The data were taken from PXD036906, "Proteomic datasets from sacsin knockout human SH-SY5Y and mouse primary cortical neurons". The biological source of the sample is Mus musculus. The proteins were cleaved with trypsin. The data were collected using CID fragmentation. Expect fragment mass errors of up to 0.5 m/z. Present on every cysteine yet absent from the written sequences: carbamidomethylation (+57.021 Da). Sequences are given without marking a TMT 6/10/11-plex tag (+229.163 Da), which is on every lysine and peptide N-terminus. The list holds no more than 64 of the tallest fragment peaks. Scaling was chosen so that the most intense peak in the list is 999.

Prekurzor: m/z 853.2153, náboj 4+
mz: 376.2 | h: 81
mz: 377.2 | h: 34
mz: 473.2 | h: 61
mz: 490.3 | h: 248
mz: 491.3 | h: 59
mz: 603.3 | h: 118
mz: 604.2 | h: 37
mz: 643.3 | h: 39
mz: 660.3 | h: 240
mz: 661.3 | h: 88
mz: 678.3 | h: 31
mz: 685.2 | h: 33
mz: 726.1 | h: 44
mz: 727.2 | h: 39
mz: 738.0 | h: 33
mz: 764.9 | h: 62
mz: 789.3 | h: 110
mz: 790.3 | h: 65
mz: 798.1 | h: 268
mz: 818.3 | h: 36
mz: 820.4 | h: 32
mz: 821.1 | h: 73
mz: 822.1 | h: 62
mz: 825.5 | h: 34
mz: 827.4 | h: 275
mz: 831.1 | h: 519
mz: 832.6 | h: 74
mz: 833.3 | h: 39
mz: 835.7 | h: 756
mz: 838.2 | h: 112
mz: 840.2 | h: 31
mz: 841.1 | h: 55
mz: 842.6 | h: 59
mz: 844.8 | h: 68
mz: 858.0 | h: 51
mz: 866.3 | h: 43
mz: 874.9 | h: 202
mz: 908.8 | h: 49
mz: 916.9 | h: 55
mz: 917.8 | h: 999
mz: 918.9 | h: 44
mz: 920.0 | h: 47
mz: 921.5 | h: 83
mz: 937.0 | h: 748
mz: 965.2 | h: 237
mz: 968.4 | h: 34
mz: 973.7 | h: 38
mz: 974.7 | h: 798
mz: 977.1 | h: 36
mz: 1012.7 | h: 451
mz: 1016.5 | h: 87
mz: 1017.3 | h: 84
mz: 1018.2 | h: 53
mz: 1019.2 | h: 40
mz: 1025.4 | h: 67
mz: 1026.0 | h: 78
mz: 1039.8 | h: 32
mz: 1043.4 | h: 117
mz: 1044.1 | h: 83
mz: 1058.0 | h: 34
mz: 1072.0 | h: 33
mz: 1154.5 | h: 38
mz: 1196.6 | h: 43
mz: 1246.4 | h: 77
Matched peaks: y1 +K at 376.2 | y2 +N at 490.3 | y3 +L at 603.3 | y4 +G at 660.3 | y5 +E at 789.3 | b13^2+ at 827.4 | b20^3+ at 831.1 | b22^3+ +ME at 917.8 | y2-NH3 at 473.2 | y4-NH3 at 643.3 | b7 or b16^2+ at 1016.5 | y2 M+1 at 491.3 | y3 M+1 at 604.2 | y4 M+1 at 661.3
Peptide call: AFNEVIISPAMLHEHLPYVVMEGLNK [confident, 99%]
Modified residues: only the fixed ones; Chemical formula: C151[13C]8H251N35[15N]2O41S2; Calculated monoisotopic mass: 3408.8344 Da; Precursor error: -0.7 ppm; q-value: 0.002; Protein: Diacylglycerol lipase-alpha (Dagla, Q6WQJ1); Position in protein: 637-662; Protein's organism: Mus musculus; Precursor neutral mass: 3408.832 Da